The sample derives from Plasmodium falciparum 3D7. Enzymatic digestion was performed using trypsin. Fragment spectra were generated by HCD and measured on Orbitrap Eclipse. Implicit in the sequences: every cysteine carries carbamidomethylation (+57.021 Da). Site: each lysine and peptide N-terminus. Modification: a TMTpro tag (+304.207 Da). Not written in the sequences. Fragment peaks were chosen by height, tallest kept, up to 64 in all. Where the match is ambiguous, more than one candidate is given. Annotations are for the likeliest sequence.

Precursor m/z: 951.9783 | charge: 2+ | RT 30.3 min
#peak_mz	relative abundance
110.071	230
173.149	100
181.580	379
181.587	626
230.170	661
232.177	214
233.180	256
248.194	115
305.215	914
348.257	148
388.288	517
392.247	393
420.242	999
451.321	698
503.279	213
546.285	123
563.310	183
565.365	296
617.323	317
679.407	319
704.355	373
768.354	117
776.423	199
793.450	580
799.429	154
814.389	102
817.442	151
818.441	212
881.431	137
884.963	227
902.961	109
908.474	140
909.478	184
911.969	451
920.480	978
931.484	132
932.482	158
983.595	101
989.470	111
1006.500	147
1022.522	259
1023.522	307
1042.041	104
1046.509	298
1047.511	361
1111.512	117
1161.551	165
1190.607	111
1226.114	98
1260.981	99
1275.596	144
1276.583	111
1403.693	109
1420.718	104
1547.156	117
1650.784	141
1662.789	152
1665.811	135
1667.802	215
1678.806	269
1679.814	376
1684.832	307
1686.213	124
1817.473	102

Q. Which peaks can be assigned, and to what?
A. b1 (420.242) | cleaved tag (305.215) | y1 (451.321) | y4 (793.450) | a1 (392.247) | b4-CH4SO (704.355) | b7-CH4SO M+1 (1047.511) | y3 (679.407) | b3-CH4SO (617.323) | y6 M+1 (1023.522) | b7-CH4SO (1046.509) | y2 (565.365) | y6 (1022.522) | b2-CH4SO (503.279) | y4-NH3 (776.423) | b5-CH4SO (817.442) | y5 (908.474) | b5 (881.431) | b6-CH4SO (931.484) | b4 (768.354)

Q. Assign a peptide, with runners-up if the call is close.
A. DM[Oxidation]NSINDNNNK (prob. 99%)

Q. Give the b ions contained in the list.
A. b1, b4 and b5.

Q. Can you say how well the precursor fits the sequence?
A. Calculation gives m/z 951.9772, hence an error of +1.2 ppm.